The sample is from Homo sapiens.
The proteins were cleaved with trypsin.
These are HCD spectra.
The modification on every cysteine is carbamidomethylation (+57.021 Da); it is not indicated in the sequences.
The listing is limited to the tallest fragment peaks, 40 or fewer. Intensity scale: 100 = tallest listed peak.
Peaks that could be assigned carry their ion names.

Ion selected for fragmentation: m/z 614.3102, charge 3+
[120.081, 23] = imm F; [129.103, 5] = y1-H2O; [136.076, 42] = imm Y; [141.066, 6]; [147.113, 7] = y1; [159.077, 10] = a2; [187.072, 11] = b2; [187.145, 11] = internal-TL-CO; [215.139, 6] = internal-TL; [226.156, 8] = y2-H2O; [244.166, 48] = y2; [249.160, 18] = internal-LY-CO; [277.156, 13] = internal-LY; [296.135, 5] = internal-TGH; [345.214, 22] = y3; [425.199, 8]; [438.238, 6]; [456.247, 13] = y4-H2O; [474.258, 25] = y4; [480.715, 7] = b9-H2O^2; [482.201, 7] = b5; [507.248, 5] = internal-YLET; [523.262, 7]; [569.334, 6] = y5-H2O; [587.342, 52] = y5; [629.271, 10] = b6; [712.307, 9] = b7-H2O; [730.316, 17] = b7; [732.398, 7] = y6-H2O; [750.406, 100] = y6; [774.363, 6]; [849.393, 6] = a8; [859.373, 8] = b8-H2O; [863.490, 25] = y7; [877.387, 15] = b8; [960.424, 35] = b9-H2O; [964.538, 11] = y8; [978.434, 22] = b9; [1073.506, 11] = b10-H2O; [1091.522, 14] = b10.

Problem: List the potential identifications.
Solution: {"GETGHFTFTLYLETPK": "99%"}